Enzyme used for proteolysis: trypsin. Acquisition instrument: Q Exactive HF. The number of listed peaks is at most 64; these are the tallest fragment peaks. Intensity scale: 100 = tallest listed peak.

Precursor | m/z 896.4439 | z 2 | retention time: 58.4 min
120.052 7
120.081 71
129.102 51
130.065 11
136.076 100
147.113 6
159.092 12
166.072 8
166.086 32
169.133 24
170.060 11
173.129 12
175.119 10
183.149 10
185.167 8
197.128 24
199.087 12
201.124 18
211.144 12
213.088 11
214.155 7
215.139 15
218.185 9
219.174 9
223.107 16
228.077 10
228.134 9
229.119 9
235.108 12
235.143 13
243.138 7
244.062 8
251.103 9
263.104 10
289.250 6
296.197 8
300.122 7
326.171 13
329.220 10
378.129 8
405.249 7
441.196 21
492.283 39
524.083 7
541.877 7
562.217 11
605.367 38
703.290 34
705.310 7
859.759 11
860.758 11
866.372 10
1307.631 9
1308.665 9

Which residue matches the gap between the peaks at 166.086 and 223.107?
The separation is 57.021, consistent with glycine (G) at residue mass 57.021.

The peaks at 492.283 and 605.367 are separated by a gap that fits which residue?
Observed 113.084, residue mass 113.084, matched to leucine or isoleucine (L/I).

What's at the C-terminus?
It is phenylalanine (F).

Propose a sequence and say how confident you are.
  SLKYIPVEDFDYVGF	0.99

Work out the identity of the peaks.
- 120.081: F immonium
- 136.076: Y immonium
- 166.086: y1
- 173.129: a2
- 201.124: b2
- 223.107: y2
- 326.171: internal PVE
- 329.220: b3
- 378.129: internal DFD
- 405.249: internal LKY
- 441.196: internal PVED
- 492.283: b4
- 605.367: b5
- 703.290: internal PVEDFD
- 1307.631: b11